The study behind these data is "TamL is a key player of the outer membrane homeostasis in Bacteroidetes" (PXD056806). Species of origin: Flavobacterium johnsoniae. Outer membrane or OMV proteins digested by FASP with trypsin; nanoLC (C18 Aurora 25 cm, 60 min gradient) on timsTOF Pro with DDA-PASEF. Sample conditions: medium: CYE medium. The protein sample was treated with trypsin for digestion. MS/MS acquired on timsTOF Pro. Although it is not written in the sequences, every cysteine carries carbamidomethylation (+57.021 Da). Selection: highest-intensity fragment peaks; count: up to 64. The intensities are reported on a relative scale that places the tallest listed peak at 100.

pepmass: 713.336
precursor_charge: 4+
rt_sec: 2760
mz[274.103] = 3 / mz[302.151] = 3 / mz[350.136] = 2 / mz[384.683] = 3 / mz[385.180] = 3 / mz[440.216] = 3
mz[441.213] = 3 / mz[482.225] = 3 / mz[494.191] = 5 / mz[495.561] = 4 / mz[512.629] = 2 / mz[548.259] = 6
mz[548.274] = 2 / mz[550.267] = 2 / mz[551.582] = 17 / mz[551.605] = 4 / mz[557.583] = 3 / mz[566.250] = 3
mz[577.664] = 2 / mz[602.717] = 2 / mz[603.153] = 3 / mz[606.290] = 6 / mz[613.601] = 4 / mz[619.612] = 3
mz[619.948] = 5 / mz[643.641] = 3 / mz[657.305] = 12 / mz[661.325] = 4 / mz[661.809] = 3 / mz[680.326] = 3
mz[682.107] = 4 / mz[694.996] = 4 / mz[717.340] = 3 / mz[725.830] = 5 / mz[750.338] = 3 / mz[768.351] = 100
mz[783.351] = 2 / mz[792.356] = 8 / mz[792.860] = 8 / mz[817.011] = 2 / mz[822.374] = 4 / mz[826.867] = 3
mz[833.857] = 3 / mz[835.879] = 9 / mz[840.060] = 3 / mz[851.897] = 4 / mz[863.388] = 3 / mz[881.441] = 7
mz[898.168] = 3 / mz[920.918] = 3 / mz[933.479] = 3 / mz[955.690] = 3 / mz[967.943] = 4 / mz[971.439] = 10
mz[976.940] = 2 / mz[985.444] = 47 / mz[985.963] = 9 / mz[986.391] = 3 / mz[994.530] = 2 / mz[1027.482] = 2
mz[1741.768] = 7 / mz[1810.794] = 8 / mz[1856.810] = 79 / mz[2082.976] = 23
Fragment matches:
548.274	y5
768.351	y7 +YG
384.683	y7++
881.441	y8 +I
441.213	y8++
994.530	y9 +L
792.356	b15++
835.879	b16++ +S
557.583	b16+++
1741.768	b17 +A
1856.810	b18 +D
619.612	b18+++
985.444	b19++ +L
657.305	b19+++
2082.976	b20 +I
694.996	b20+++
750.338	y7-H2O
725.830	b14-H2O++
783.351	b15-H2O++
826.867	b16-H2O++
976.940	b19-NH3++
274.103	internal-SEG
350.136	internal-SFD
619.948	b18+++ iso1
792.860	b15++ iso1
Leading candidate: TAASHKLDHSEGSFDSADLIYGGDTQK [0.90]
Modified residues: none | Formula: C121H184N34O46 | Theoretical neutral mass: 2849.3104 Da | Share of listed intensity explained: 69% | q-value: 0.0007 | Species: Flavobacterium johnsoniae | Specificity: one end was not made by the enzyme | Residues the ladder does not order: T1-D15, Y21-G22, G23-K27